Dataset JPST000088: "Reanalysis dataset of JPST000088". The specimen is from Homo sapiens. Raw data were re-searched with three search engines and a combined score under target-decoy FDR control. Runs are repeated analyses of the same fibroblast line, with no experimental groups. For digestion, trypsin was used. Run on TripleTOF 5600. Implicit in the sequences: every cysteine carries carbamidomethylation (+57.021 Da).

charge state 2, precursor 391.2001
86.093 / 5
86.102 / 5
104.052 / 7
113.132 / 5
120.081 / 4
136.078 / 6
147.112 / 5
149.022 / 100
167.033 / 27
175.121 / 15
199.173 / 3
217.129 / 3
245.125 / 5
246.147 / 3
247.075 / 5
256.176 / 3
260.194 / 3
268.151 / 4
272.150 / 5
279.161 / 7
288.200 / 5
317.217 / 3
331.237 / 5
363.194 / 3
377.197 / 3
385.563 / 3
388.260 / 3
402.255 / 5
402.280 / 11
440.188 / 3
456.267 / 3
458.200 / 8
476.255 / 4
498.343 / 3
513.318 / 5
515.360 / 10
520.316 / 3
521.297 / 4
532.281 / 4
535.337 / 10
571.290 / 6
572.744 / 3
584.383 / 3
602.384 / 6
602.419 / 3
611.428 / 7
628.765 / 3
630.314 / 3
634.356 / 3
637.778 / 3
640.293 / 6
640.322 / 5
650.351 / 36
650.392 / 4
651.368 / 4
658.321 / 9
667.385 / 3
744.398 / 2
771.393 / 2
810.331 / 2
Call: MDFAGLK (very high, 99%)
Mods: none
Error: +2.1 ppm
Matched intensity: 16%
From protein: Slit homolog 3 protein (SLIT3, O75094)
Location: 79-85
Observed mass: 780.386 Da
Order not shown by the fragments: none
Assigned peaks: y1 (147.112); y2 (260.194); y3 (317.217); y4 (388.260); y6 (650.351); b2 (247.075); immonium L/I (86.093); immonium M (104.052); immonium F (120.081)